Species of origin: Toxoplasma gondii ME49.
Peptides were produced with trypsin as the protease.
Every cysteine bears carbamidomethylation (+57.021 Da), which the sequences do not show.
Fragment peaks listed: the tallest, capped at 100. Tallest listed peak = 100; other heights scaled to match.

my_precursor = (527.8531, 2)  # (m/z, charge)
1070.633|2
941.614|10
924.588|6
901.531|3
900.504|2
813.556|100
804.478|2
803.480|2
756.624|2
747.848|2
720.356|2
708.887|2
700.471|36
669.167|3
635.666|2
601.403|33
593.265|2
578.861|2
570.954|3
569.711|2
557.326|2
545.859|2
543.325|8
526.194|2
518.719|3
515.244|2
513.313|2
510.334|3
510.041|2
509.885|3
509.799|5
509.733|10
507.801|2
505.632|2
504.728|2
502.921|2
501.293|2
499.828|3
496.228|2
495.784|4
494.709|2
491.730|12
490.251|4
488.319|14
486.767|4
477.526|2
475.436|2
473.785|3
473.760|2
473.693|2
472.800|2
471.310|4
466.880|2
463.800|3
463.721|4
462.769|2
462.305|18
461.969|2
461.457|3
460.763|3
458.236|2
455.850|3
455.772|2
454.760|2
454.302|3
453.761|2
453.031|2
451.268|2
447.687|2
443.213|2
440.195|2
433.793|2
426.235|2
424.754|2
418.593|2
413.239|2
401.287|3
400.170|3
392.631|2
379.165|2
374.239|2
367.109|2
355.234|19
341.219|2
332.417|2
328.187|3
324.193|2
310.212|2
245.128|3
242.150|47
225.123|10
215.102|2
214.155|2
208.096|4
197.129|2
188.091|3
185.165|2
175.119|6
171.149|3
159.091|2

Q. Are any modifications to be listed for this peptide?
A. Modifications to report: none.

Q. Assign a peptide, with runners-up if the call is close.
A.
  IQLVLSLLR: 99%

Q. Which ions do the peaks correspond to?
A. 175.119 is y1, 214.155 is a2, 225.123 is b2-NH3, 242.150 is b2, 341.219 is int(QLV), 355.234 is b3, 401.287 is y3, 454.302 is b4, 462.305 is y8-H2O²⁺, 471.310 is y8²⁺, 488.319 is y4, 601.403 is y5, 700.471 is y6, 813.556 is y7, 924.588 is y8-NH3, 941.614 is y8